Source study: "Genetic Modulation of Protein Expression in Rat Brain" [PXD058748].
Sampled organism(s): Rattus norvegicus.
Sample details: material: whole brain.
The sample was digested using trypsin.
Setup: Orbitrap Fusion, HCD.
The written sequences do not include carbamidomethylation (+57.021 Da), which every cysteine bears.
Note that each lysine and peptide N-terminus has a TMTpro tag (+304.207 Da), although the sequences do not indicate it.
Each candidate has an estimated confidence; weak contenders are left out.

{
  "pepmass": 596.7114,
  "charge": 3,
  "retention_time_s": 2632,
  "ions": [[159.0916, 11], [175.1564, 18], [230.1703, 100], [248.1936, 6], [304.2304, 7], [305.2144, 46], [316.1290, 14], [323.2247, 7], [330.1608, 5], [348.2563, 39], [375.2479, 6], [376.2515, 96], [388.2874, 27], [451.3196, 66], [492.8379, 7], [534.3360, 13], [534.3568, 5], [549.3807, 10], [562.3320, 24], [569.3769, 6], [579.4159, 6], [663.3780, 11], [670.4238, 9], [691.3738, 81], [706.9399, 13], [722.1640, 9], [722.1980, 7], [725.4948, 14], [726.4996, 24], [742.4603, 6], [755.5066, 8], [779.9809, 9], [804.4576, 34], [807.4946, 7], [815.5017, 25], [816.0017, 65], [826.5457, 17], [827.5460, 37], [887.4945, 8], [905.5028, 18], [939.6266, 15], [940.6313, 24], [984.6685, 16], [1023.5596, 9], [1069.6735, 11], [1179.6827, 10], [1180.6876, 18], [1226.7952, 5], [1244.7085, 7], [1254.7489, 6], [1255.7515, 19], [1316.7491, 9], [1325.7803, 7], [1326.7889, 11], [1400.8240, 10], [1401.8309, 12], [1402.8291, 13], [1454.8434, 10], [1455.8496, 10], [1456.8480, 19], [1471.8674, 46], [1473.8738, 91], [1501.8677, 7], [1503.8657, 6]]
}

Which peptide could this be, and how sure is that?
AWEITKK (confident)

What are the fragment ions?
- 376.2515: b1
- 691.3738: b3
- 451.3196: y1
- 305.2144: tag ion
- 348.2563: a1
- 804.4576: b4
- 562.3320: b2
- 905.5028: b5
- 984.6685: y3
- 534.3360: a2
- 706.9399: y6(2+)
- 663.3780: a3
- 159.0916: W immonium
- 549.3807: y4(2+)
- 887.4945: b5-H2O
- 492.8379: y3(2+)
- 1226.7952: y5

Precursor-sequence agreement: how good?
Taking 596.7115 as the calculated m/z, the error equals -0.2 ppm.

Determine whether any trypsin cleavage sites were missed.
It contains 1, located after K6.

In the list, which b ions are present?
b1, b2, b3, b4 and b5.